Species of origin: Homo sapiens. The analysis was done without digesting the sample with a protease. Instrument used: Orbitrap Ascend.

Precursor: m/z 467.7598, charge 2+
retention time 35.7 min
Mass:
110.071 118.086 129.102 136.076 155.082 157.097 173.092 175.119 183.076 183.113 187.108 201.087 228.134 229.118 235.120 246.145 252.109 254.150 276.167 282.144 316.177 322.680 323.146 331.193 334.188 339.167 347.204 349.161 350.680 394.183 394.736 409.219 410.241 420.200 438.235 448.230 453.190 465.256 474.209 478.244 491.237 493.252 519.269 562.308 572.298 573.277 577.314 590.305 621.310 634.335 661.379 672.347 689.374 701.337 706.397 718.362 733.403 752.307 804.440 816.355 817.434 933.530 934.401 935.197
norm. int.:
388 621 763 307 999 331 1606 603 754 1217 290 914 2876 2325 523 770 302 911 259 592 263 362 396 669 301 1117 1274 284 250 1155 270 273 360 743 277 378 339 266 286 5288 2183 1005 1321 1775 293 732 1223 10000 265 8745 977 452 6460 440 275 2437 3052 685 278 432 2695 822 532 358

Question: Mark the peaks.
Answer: 118.09 -> y1 | 246.15 -> y2 | 334.19 -> b3 | 448.23 -> b4 | 519.27 -> b5 | 590.31 -> b6 | 689.37 -> b7 | 817.43 -> b8 | 409.22 -> b8²⁺ | 228.13 -> y2-H2O | 229.12 -> y2-NH3 | 316.18 -> b3-H2O | 572.30 -> b6-H2O | 573.28 -> b6-NH3 | 672.35 -> b7-NH3 | 562.31 -> a6 | 661.38 -> a7 | 323.15 -> internal HNA | 349.16 -> internal PHN | 394.18 -> internal HNAA | 420.20 -> internal PHNA | 491.24 -> internal PHNAA | 110.07 -> Imm-H

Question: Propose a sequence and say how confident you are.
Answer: VPHNAAVQV (95%)

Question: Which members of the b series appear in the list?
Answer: b3, b4, b5, b6, b7 and b8.

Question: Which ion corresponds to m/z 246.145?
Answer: At m/z 246.145 the ion is y2, which denotes the last 2 residues (QV), charge 1+.

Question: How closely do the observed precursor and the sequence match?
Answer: Computed m/z 467.7589, giving +2.0 ppm error.

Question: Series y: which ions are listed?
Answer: y1 and y2.